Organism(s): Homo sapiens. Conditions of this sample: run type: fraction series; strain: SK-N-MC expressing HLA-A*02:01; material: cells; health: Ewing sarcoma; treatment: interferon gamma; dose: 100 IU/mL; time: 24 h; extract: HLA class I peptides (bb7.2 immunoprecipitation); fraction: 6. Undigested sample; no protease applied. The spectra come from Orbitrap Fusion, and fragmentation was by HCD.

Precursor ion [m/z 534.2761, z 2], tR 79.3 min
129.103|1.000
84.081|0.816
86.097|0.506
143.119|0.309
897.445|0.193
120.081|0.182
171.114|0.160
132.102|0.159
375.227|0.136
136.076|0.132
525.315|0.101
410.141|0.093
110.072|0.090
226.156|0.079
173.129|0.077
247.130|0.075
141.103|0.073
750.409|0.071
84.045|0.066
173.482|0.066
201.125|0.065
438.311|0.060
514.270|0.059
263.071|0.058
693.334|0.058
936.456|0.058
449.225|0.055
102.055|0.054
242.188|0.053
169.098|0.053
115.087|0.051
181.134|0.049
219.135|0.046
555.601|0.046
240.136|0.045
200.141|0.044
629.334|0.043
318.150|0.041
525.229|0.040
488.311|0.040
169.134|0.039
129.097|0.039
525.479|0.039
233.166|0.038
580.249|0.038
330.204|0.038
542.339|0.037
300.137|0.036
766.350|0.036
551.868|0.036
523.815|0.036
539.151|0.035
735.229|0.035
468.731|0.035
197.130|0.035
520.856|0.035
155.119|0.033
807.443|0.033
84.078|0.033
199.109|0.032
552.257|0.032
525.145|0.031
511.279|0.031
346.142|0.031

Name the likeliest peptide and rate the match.
- AVM[+15.9949]DFIKDL | 99%

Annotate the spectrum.
132.102	y_1
247.130	y_2
375.227	y_3
488.311	y_4
750.409	y_6
897.445	y_7
449.225	y_7²⁺
171.114	b_2
318.150	b_3
580.249	b_5
693.334	b_6
936.456	b_8
468.731	b_8²⁺
300.137	b_3-H2O
629.334	b_6-CH4SO
143.119	a_2
410.141	int. M[+15.9949]DF
84.081	imm(K-NH3)
86.097	imm(L/I)
120.081	imm(F)

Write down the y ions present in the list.
y1, y2, y3, y4, y6 and y7.

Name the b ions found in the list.
b2, b3, b5, b6 and b8.

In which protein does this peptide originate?
DNA polymerase kappa (POLK, Q9UBT6), residues 341 to 349.

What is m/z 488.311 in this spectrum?
Peak at m/z 488.311, assigned y_4: the last 4 residues (IKDL), charge 1+.